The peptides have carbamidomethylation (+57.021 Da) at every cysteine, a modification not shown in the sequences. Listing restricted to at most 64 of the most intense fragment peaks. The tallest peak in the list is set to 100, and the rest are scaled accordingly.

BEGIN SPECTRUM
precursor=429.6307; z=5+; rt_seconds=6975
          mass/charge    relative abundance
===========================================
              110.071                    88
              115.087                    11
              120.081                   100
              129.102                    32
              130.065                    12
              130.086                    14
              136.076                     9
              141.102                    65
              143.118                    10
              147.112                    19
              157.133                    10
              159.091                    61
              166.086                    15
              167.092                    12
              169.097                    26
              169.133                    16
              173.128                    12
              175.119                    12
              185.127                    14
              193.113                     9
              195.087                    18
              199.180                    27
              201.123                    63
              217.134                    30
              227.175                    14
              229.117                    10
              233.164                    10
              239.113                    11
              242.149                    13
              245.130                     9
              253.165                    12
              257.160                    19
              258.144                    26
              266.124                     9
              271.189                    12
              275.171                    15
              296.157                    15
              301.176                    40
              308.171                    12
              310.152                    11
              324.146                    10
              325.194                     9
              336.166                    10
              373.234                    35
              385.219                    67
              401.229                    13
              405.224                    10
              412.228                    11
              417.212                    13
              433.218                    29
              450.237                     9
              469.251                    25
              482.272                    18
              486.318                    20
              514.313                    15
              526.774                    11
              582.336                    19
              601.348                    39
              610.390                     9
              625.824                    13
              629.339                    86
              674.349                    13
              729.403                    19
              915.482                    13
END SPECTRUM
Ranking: {"DLRPFPAPPTHWFLGHQK": "very strong, 99%"}
Modified residues: none | Calculated monoisotopic mass: 2143.1116 Da | Mass error: +2.6 ppm | Protein match: Cytochrome P450 4X1 (CYP4X1, Q8N118) | Neutral mass: 2143.117 Da | Order not shown by the fragments: D1-L2, P6-A7, P9-T10
Peaks accounted for:
- 110.071: imm. H
- 120.081: imm. F
- 129.102: y1-H2O
- 130.086: y1-NH3
- 141.102: int(PA-CO)
- 147.112: y1
- 159.091: imm. W
- 167.092: int(GH-CO)
- 169.097: int(PA)
- 193.113: b3(2+)
- 195.087: int(GH)
- 201.123: a2
- 217.134: int(PF-CO)
- 229.117: b2
- 239.113: int(TH)
- 245.130: int(PF)
- 257.160: y2-H2O
- 258.144: y2-NH3
- 266.124: int(HQ)
- 275.171: y2
- 296.157: int(PPT)
- 308.171: int(LGH)
- 324.146: int(HW)
- 336.166: int(PTH)
- 385.219: b3
- 401.229: int(RPF)
- 412.228: y3
- 433.218: int(PPTH)
- 469.251: y4
- 482.272: b4
- 514.313: int(LRPF)
- 526.774: y8(2+)
- 582.336: y5
- 601.348: a5
- 625.824: y10(2+)
- 629.339: b5
- 674.349: y11(2+)
- 729.403: y6
- 915.482: y7

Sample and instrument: Sample source (organism): Homo sapiens. Experimental condition: material: breast tumour tissue (FFPE) spiked with super-SILAC mix. Cleaved with trypsin. Fragmentation = HCD.